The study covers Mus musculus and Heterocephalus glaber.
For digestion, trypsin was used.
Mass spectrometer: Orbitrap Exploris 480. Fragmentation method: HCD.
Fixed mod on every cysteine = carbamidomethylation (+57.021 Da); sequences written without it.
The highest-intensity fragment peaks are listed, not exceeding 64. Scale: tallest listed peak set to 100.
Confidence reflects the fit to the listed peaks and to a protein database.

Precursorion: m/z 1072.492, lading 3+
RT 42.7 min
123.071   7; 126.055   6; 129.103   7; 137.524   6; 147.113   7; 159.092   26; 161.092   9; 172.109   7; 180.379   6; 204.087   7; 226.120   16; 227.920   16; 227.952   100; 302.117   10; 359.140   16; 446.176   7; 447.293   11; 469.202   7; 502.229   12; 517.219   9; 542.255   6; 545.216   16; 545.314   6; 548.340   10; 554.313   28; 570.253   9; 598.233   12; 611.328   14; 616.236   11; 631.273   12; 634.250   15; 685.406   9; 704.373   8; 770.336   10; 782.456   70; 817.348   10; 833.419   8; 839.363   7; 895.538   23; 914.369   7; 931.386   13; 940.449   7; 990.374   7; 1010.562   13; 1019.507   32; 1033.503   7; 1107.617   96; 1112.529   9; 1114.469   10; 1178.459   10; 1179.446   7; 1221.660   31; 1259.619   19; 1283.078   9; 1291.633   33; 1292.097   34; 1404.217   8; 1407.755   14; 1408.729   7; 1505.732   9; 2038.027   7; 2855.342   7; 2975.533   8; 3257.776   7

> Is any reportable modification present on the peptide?
Yes, the peptide is modified: oxidation on M7 and oxidation on M9.

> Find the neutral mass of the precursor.
The value is 3214.454 Da, the product of (m/z − 1.00728) and 3.

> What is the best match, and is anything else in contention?
STSGPGM[+15.9949]PM[+15.9949]NWPQFEEWNPDLPHTTAKK
Confidence: 0.99

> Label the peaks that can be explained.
[(129.103, "y1-H2O"), (147.113, "y1"), (159.092, "imm. W"), (161.092, "a2"), (226.120, "internal-PQ"), (302.117, "internal-PGM[+15.9949]"), (359.140, "internal-PM[+15.9949]N"), (447.293, "y4"), (469.202, "b6-H2O"), (502.229, "internal-PQFE"), (545.216, "internal-PM[+15.9949]NW"), (545.314, "y10-H2O++"), (548.340, "y5"), (554.313, "y10++"), (570.253, "b7-CH4SO"), (611.328, "y11++"), (616.236, "b7-H2O"), (631.273, "internal-PQFEE"), (634.250, "b7"), (685.406, "y6"), (704.373, "y12++"), (782.456, "y7"), (817.348, "internal-PQFEEW"), (833.419, "y14++"), (895.538, "y8"), (1010.562, "y9"), (1019.507, "y17++"), (1107.617, "y10"), (1114.469, "b11-CH4SO"), (1178.459, "b11"), (1221.660, "y11"), (1407.755, "y12"), (2038.027, "y17")]

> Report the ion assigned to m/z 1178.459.
m/z 1178.459 = b11; the first 11 residues (STSGPGMPMNW), charge 1+.